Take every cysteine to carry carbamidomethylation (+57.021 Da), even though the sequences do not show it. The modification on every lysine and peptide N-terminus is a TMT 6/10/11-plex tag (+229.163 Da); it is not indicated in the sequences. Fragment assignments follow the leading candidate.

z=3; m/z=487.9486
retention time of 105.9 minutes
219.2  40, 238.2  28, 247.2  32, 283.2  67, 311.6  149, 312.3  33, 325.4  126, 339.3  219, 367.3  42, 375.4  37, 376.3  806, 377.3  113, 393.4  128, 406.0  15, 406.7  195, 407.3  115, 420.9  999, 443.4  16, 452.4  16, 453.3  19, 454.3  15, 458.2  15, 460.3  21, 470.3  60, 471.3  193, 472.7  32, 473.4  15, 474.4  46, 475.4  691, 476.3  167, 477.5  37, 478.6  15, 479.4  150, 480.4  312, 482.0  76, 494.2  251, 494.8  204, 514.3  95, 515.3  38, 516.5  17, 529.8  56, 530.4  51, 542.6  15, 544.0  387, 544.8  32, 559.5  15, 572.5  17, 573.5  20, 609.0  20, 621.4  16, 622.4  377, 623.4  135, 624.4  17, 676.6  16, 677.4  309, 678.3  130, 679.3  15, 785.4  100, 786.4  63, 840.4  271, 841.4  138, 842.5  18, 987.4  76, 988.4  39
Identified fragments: 376.3 = y1; 475.4 = y2; 238.2 = y2(2+); 622.4 = y3; 785.4 = y4; 393.4 = y4(2+); 367.3 = b1; 514.3 = b2; 677.4 = b3; 840.4 = b4; 420.9 = b4(2+); 987.4 = b5; 494.2 = b5(2+); 544.0 = b6(2+); 339.3 = b3(2+) or a1; 482.0 = p-H2O(3+); 377.3 = y1 isotope; 476.3 = y2 isotope; 515.3 = b2 isotope; 623.4 = y3 isotope; 678.3 = b3 isotope; 786.4 = y4 isotope; 841.4 = b4 isotope; 988.4 = b5 isotope
Peptide call: HFYYFVK (confidence 0.99)
Modifications: only the fixed ones | Elemental formula: C69[13C]8H106N12[15N]2O14 | Mass error: +1.2 ppm | Cleavages seen: 6 of 6 | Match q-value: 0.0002 | Protein match: MOB kinase activator 3A (MOB3A, Q96BX8) | Residues: 189-195 | Organism: Homo sapiens | Stretches of unproven order: none

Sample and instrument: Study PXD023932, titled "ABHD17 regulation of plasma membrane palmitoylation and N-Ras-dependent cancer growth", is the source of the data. The sample is from Homo sapiens. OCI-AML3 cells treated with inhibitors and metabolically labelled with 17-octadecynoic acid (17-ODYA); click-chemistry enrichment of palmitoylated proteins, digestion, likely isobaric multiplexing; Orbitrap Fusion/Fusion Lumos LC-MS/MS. The sample: strain: OCI-AML3; material: cells. Proteins were subjected to digestion with trypsin. Method used for fragmentation: CID. Fragment tolerance: 0.5 m/z.